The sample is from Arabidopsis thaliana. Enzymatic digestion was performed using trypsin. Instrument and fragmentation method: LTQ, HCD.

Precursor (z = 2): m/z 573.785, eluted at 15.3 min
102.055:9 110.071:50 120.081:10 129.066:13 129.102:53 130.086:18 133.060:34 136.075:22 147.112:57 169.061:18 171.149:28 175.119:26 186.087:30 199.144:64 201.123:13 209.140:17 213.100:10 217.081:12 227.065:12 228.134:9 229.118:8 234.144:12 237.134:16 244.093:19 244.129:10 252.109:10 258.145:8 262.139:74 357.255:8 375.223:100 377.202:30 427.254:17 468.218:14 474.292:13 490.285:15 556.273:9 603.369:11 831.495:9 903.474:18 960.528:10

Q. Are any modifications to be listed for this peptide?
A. No, nothing to report.

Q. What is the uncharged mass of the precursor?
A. A neutral mass of 1145.555 Da follows from (m/z − 1.00728) × 2.

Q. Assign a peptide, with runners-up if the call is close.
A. DQDNALITEK
Match confidence: very strong, 99%
Also possible: none

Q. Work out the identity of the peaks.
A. 147.11 -> y1, 129.10 -> y1-H2O, 377.20 -> y3, 244.09 -> b2, 903.47 -> y8, 130.09 -> y1-NH3, 490.29 -> y4, 227.07 -> b2-NH3, 603.37 -> y5, 102.06 -> imm(E), 258.15 -> y2-H2O